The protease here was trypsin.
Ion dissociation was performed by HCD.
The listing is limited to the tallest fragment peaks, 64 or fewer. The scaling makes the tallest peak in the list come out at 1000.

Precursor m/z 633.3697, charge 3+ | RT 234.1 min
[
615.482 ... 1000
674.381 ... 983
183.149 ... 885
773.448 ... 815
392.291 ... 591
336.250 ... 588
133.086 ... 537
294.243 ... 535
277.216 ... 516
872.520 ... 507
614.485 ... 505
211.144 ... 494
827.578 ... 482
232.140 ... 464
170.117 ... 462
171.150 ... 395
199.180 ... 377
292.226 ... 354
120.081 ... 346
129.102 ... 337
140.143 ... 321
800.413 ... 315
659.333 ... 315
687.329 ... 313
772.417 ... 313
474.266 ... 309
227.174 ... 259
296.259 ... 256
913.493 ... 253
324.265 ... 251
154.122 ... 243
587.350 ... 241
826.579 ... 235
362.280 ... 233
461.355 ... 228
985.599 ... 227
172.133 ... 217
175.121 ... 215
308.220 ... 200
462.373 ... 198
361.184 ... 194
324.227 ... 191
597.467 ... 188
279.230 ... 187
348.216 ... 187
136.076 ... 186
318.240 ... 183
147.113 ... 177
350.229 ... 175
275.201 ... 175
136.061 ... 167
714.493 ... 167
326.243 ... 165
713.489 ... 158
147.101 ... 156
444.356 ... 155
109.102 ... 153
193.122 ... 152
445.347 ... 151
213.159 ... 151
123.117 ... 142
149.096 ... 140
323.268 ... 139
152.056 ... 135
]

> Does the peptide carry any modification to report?
Yes. Reportable: acetylation on the N-terminus.

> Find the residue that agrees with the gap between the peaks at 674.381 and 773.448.
The step is 99.067; valine (V) has residue mass 99.068 and matches it.

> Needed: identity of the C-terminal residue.
R (arginine).

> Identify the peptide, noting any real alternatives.
[Acetyl]-VSKSDQLLIVVSILEGR (0.99)

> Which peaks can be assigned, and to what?
175.121 is y1, 232.140 is y2, 361.184 is y3, 474.266 is y4, 587.350 is y5, 674.381 is y6, 773.448 is y7, 872.520 is y8, 985.599 is y9, 687.329 is b6, 800.413 is b7, 913.493 is b8, 659.333 is a6, 772.417 is a7, 326.243 is internal LIV

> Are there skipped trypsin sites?
The enzyme failed to cut after K3, giving a count of 1.

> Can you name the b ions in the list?
b6, b7 and b8.

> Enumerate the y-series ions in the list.
y1, y2, y3, y4, y5, y6, y7, y8 and y9.

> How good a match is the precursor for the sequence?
-0.6 ppm, based on a calculated m/z of 633.3701.